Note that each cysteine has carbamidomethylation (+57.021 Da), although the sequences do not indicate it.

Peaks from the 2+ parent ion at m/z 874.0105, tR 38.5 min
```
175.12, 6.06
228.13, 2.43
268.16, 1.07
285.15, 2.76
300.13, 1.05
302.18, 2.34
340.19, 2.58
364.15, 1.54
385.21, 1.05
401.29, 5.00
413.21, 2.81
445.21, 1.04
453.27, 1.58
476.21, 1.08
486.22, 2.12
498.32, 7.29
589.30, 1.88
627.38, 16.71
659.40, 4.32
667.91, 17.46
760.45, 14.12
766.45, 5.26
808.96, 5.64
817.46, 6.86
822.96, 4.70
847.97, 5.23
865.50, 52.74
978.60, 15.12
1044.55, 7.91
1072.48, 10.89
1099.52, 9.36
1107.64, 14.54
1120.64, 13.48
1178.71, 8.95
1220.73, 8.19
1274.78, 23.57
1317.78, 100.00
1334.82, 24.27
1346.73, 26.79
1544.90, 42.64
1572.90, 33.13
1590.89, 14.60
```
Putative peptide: LNGQPLELVRPELLR
Est. probability: 99%
Monoisotopic mass: 1746.0152 Da | Precursor error: -5.0 ppm | Backbone bonds with an ion: 8 of 14 | From protein: Small ribosomal subunit protein uS9c (PPAR00522_LOCUS15566, A0A6U0XC29)
Identified fragments: 175.12 is y1; 401.29 is y3; 627.38 is y5; 498.32 is y8++; 1334.82 is y11; 667.91 is y11++; 760.45 is y13++; 817.46 is y14++; 228.13 is b2; 285.15 is b3; 413.21 is b4; 1120.64 is b10; 1346.73 is b12; 1572.90 is b14; 766.45 is y6-NH3; 978.60 is y8-NH3; 1107.64 is y9-NH3; 1220.73 is y10-NH3; 1317.78 is y11-NH3; 659.40 is y11-NH3++; 808.96 is y14-NH3++; 1544.90 is a14; 865.50 is precursor-NH3++; 300.13 is int(NGQ); 340.19 is int(PLE); 453.27 is int(PLEL)

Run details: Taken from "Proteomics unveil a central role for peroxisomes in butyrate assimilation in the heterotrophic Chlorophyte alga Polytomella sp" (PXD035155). Sample origin: Polytomella sp. SAG 198.80. Recorded for this sample: strain: SAG 198.80; material: cells; medium: HAP medium with acetate (1 gC/L); time: exponential growth phase. Digestion of the proteins employed trypsin. MS instrument: Q Exactive HF.